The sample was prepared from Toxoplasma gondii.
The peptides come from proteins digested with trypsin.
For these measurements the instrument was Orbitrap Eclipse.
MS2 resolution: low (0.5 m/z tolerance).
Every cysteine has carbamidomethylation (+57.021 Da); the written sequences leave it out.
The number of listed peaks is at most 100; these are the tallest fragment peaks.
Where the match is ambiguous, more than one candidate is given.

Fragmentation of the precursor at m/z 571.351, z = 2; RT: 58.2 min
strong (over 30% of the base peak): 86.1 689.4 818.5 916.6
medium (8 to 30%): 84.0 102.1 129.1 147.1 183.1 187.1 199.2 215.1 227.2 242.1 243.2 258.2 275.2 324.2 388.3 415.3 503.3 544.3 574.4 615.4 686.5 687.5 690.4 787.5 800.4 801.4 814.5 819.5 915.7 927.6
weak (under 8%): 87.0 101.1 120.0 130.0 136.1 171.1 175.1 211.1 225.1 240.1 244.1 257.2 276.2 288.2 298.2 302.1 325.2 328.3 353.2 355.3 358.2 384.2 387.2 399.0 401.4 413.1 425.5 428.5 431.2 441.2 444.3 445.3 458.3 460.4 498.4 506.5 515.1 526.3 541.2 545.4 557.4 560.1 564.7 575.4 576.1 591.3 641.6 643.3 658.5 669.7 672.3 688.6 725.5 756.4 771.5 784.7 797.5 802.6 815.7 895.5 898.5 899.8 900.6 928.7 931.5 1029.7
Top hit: TLLQAAVAQVK 90%; or TLLQAAVAVQK 10%
Mods: none
Molecular formula: C51H92N14O15
Matched intensity: 29%
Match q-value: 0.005
From protein: Uncharacterized protein (TGME49_287180, S8F8A7)
Position in protein: 2012-2022
Observed mass: 1140.687 Da
Residues whose order the peaks leave open: T1-L2, A8-V10
Interpreted peaks (top candidate): 86.1 [imm. L/I], 129.1 [y1-H2O], 147.1 [y1], 187.1 [a2], 215.1 [b2], 328.3 [b3], 445.3 [y4], 544.3 [y5], 545.4 [y5 M+1], 615.4 [y6], 686.5 [y7], 797.5 [y8-NH3], 814.5 [y8], 815.7 [y8 M+1], 927.6 [y9], 928.7 [y9 M+1]